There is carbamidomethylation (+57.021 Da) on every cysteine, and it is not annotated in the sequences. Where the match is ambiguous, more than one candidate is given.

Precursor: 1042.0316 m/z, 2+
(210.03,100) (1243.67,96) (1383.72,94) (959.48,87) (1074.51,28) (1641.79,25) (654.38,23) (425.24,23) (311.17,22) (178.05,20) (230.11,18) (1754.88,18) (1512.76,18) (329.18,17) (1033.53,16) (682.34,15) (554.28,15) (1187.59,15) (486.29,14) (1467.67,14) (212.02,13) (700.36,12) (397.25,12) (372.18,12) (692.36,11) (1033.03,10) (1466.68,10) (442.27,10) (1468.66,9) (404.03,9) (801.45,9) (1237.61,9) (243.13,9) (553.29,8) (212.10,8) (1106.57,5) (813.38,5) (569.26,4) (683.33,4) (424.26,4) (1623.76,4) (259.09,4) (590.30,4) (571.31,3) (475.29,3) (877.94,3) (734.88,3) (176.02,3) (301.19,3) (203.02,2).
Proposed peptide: QTVIEEPVIDPNSGEKAEK (confidence 99%)
Formula: C89H147N23O34 | Calculated monoisotopic mass: 2082.0481 Da | Precursor mass error: +0.3 ppm | Share of listed intensity explained: 59% | Bonds covered: 9 of 18 | Observed mass: 2082.049 Da | Residues whose order the peaks leave open: Q1-T2, P7-V8, P11-E15, K16-K19
Identified fragments: y4 (475.29), y9 (959.48), y10 +D (1074.51), y11 +I (1187.59), y13 +PV (1383.72), y13(2+) (692.36), y14 +E (1512.76), y15 +E (1641.79), y16 +I (1754.88), y16(2+) (877.94), b2 +QT (230.11), b3 +V (329.18), b4 +I (442.27), b5 +E (571.31), b6 +E (700.36), y15-18 (1623.76), b2-18 (212.10), b3-18 (311.17), b4-18 (424.26), b4-17 (425.24), b5-18 (553.29), b5-17 (554.28), b6-18 (682.34), b6-17 (683.33), b10-18 (1106.57), a3 (301.19), precursor-18(2+) (1033.03), precursor-17(2+) (1033.53), int IE (243.13), int EE (259.09), int IEE (372.18)

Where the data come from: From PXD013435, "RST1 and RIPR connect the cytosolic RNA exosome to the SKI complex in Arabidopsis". Species: Arabidopsis thaliana. Proteins were proteolysed with trypsin. The experiment used Q Exactive as its mass spectrometer.